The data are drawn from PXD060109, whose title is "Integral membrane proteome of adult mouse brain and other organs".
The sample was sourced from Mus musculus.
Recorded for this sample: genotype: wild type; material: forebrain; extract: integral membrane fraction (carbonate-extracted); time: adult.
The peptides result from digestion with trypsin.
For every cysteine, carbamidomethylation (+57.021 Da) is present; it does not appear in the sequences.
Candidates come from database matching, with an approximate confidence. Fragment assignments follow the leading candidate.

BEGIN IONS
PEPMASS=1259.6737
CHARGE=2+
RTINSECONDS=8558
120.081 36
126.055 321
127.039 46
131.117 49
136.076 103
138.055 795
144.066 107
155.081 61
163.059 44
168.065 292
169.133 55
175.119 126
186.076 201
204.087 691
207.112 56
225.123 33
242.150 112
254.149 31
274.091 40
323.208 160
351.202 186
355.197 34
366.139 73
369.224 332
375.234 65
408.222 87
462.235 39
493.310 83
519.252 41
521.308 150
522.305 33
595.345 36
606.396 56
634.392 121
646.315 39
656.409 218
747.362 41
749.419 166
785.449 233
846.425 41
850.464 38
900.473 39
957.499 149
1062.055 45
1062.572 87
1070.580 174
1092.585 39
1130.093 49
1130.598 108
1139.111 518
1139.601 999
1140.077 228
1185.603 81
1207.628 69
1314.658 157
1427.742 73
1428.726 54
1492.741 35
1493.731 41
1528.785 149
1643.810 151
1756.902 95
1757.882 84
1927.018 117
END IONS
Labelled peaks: 175.119 = y1, 225.123 = b2-NH3, 242.150 = b2, 254.149 = internal GPV, 351.202 = internal PGPV, 375.234 = y3, 408.222 = internal PGPVG, 521.308 = internal PGPVGL, 595.345 = internal PVGLLD, 656.409 = y6, 785.449 = y7, 900.473 = y8, 957.499 = y9, 1062.055 = y20++, 1070.580 = y10, 1130.093 = y22-H2O++, 1130.598 = y22-NH3++, 1139.111 = y22++, 1185.603 = y11, 1314.658 = y12, 1427.742 = y13, 1528.785 = y14, 1643.810 = y15, 1756.902 = y16, 1927.018 = y18
Proposed sequence: LQPGPVGLLDTIEDLGDEPALSLR, 99%
Modified residues: none
Calculated monoisotopic mass: 2517.3326 Da
Error: +0.1 ppm
Intensity explained: 35%
Neutral mass: 2517.333 Da